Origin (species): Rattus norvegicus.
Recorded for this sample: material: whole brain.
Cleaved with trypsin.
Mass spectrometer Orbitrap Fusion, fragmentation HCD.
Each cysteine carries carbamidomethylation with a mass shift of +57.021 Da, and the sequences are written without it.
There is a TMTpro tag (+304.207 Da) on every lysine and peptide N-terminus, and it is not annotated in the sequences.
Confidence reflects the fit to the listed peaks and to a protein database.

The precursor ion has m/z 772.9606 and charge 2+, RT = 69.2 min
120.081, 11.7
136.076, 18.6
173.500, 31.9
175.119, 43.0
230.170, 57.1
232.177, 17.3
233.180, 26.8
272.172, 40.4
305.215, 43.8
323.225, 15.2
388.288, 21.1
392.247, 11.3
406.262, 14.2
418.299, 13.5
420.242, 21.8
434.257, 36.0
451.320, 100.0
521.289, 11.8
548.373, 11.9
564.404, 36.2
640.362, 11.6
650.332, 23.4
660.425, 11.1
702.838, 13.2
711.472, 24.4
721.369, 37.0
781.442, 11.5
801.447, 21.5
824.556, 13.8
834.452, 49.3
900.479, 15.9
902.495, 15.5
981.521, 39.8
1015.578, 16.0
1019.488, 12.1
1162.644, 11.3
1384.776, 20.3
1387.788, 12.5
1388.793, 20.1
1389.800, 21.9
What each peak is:
120.081: imm F
305.215: intact tag
406.262: a1
434.257: b1
451.320: y1
521.289: b2
564.404: y2
650.332: b3
711.472: y3
721.369: b4
824.556: y4
834.452: b5
981.521: b6
Hits:
* ESEALFLK - 99%
PTMs: only the fixed ones
Formula: C59[13C]14H119N11[15N]4O20
Mass error: -2.6 ppm
Bond coverage: 7 of 7
Organism: Rattus norvegicus
Measured neutral mass: 1543.907 Da
Residues whose order the peaks leave open: none